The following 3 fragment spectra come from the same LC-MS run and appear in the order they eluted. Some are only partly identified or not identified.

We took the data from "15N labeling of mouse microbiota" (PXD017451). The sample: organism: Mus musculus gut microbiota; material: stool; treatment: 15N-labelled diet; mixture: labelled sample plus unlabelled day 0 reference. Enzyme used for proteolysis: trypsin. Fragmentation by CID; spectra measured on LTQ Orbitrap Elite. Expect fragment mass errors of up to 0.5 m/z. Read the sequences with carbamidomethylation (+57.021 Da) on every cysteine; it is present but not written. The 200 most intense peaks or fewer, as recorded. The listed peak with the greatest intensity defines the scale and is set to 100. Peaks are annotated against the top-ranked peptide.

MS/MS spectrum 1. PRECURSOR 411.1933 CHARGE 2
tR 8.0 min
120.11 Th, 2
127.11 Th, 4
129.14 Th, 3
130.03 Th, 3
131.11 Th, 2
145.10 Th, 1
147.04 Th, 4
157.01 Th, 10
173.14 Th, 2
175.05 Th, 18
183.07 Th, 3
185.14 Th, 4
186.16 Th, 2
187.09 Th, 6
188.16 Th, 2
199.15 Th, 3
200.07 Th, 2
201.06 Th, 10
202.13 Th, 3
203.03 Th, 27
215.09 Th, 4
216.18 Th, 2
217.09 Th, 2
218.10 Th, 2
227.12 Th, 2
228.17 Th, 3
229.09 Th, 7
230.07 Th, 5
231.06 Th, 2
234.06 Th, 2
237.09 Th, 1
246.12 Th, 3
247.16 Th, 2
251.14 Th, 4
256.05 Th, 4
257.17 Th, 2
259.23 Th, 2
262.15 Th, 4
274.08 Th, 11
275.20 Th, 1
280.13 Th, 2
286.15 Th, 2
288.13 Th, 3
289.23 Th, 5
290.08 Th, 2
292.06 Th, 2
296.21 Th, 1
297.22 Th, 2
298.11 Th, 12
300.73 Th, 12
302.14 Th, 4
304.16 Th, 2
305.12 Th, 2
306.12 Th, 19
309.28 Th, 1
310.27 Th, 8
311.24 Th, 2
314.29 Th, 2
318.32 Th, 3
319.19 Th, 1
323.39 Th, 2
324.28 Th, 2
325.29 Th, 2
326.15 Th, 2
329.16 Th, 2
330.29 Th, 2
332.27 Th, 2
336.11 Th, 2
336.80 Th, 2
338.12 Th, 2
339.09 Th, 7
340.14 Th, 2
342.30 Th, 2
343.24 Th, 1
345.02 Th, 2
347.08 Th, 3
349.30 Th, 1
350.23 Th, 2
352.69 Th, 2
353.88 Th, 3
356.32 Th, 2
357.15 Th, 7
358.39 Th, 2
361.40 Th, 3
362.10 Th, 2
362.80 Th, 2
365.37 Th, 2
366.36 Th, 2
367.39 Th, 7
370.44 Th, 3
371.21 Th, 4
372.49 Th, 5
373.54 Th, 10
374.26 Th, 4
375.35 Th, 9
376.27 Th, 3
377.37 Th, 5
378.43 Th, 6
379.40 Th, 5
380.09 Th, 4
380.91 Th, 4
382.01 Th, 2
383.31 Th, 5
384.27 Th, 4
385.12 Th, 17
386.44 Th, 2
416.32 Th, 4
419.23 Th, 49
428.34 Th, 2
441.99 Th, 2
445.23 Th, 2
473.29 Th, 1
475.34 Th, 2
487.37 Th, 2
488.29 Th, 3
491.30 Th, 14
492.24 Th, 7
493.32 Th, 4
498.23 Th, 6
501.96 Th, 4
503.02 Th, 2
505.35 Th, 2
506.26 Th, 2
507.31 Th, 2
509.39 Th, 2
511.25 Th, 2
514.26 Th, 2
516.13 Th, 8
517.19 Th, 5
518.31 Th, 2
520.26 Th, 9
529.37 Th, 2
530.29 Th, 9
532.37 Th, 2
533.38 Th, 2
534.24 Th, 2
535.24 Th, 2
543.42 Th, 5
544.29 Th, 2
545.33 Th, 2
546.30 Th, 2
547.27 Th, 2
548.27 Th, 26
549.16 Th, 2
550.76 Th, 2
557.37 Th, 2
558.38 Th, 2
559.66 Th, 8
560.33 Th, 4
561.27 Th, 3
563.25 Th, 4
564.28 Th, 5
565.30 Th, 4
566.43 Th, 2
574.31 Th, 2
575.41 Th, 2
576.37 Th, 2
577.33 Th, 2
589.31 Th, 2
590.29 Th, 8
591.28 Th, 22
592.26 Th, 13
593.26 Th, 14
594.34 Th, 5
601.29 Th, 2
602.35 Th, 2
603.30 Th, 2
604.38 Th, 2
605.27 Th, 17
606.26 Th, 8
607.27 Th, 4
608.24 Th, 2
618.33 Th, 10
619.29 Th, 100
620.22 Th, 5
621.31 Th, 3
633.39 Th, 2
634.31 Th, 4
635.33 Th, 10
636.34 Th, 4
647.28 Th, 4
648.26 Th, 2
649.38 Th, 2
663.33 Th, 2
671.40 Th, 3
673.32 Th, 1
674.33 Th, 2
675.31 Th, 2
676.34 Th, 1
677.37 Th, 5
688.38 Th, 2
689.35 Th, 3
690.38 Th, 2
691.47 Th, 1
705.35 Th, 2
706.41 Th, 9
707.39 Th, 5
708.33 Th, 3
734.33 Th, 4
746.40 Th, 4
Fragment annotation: 619.29 -> y5, 419.23 -> y3, 203.03 -> b2, 548.27 -> y4, 306.12 -> y2, 175.05 -> y1 or a2, 385.12 -> b4-H2O, 274.08 -> b3, 157.01 -> y1-H2O, 530.29 -> y4-H2O, 516.13 -> b5, 498.23 -> b5-H2O, 620.22 -> y5 13C, 256.05 -> b3-H2O, 647.28 -> b6, 734.33 -> y6, 246.12 -> a3, 549.16 -> y4 13C, 648.26 -> b6 13C
Best hit: SN[+0.9840]AEIMR [90%]; or SDAEIMR [5%]
Precursor mass error: -3.5 ppm
Cleavages seen: 6 of 6
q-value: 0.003
Order not fixed by the main ion series: none

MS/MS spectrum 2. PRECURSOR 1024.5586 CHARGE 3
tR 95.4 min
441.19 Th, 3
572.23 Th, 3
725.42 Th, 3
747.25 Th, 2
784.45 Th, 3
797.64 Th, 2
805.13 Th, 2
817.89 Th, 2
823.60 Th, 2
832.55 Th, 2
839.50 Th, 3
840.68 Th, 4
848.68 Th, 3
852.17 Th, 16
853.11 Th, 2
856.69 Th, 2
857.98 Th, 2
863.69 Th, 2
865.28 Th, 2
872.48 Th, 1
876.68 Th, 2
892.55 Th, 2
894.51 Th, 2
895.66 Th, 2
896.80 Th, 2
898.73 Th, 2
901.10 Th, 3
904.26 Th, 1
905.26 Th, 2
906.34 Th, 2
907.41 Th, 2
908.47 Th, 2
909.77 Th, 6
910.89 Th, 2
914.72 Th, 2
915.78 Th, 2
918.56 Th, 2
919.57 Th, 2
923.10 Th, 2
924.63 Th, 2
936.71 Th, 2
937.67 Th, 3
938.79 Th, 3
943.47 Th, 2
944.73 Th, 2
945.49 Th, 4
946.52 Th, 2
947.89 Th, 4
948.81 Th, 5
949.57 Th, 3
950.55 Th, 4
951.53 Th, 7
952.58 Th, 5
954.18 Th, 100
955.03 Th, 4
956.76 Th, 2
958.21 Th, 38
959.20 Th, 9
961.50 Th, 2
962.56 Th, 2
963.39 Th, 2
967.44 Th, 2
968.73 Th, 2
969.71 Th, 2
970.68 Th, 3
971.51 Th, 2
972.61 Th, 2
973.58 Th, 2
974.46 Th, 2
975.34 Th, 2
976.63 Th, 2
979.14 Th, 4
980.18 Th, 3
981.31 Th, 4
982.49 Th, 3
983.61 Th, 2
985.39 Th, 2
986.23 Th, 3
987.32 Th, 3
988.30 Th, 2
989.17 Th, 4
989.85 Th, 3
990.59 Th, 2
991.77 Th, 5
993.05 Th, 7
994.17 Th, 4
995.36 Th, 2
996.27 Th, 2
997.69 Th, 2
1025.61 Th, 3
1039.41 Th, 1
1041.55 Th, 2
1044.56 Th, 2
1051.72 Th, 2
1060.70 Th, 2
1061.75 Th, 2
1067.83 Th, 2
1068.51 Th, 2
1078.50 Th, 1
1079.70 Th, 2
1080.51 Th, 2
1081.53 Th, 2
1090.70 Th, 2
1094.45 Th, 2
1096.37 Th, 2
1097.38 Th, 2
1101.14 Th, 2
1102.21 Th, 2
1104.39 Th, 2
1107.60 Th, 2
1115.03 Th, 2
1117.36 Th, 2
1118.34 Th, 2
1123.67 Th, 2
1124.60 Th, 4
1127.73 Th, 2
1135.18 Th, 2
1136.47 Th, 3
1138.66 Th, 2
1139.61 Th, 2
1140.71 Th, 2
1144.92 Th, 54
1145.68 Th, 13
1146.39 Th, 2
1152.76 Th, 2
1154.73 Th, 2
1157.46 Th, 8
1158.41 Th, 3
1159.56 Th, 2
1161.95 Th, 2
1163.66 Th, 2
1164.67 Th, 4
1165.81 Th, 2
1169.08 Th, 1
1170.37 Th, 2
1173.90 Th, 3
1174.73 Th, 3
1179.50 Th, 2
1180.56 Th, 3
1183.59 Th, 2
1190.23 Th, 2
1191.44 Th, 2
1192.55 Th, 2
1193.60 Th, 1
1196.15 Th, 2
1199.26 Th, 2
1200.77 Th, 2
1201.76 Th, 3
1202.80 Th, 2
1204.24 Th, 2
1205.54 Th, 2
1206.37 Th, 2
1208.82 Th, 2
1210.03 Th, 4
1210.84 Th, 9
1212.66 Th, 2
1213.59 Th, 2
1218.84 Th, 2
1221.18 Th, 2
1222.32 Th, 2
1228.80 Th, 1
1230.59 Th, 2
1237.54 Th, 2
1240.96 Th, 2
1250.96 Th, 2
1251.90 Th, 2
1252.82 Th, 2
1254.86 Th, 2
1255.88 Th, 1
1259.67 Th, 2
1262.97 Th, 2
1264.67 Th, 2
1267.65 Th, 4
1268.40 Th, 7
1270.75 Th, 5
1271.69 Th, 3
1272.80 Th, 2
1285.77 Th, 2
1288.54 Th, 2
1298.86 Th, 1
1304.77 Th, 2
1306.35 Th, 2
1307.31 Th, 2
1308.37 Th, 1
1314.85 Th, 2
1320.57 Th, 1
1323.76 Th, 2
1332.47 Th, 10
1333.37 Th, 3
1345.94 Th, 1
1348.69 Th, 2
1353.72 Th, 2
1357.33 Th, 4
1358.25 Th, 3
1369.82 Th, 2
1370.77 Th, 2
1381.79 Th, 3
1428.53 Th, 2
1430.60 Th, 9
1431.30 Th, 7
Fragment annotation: 954.18 -> y26+++ or b17++, 1144.92 -> y21++, 958.21 -> y18++, 852.17 -> y16++, 1332.47 -> y24++, 1430.60 -> y26++, 1157.46 -> b10, 1164.67 -> y11, 1158.41 -> b10 13C, 839.50 -> y8, 725.42 -> y7, 784.45 -> b7, 1165.81 -> y11 13C
Best hit: VLPVEDMPYLPN[+0.9840]GRPLDIVLNPLGVPSR [95%]
Precursor mass error: +0.5 ppm
Cleavages seen: 8 of 27
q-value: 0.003
Order not fixed by the main ion series: V1-L2, P3-V4, E5-M7, P8-L10, P11-N12, G13-D17, I18-L20, P22-R28

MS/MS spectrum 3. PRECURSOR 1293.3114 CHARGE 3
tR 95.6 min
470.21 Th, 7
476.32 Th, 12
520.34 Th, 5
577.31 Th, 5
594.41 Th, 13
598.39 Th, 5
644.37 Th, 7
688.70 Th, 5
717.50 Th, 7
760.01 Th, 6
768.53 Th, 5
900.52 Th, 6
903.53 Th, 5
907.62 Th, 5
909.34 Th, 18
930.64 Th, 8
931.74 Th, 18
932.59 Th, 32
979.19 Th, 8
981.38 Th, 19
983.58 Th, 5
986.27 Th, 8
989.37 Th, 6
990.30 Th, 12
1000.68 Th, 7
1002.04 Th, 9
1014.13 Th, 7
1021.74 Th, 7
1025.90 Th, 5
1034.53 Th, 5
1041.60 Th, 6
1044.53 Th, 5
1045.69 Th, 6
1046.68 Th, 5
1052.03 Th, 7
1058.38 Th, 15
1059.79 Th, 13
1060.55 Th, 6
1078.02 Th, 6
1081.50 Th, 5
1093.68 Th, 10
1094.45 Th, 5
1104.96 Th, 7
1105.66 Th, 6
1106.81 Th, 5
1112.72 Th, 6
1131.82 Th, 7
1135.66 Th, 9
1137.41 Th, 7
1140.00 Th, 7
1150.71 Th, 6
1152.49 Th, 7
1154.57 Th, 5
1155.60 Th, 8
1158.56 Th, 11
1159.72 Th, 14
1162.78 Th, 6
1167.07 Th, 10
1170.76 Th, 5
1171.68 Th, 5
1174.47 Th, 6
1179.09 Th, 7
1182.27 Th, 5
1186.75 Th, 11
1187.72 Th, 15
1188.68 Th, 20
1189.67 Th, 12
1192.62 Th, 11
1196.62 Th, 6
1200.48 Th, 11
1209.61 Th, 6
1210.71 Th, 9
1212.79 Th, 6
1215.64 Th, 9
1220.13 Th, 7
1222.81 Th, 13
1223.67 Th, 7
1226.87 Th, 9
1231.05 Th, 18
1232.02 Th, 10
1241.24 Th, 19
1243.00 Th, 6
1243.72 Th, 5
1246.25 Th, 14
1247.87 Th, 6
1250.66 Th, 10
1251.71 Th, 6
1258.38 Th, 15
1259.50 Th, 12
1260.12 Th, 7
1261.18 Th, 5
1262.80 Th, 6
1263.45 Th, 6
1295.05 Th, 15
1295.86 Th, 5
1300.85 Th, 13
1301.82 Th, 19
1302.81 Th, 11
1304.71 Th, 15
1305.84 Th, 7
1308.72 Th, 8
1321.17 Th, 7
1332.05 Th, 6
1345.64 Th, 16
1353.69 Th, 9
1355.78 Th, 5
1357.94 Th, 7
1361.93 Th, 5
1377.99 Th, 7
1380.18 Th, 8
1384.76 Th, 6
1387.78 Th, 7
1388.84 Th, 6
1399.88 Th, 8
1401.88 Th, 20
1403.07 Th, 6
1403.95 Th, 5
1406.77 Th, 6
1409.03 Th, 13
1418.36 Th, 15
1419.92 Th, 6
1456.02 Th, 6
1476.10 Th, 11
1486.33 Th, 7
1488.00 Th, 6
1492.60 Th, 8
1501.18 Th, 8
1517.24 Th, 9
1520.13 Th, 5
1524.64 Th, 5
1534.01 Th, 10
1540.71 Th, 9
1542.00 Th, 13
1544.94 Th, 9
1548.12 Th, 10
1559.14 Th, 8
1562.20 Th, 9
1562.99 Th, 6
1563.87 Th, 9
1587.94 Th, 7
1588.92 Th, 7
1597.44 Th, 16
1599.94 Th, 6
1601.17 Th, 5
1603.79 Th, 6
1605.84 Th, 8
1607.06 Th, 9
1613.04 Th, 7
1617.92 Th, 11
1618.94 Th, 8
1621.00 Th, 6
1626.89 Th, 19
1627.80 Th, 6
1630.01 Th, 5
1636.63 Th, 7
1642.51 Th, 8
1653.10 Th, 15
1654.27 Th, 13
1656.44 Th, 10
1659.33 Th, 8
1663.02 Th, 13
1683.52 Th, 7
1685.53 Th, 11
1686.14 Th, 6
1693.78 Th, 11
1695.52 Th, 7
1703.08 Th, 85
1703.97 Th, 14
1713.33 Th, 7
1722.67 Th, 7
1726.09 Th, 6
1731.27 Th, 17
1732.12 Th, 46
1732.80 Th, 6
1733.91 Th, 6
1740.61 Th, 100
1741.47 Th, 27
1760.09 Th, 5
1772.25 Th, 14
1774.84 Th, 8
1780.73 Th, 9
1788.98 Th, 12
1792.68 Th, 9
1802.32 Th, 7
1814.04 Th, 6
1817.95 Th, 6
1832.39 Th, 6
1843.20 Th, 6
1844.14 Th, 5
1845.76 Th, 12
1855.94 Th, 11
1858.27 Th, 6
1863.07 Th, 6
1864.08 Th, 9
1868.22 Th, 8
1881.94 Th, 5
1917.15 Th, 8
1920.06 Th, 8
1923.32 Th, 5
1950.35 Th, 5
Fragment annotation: -
Best hit: unknown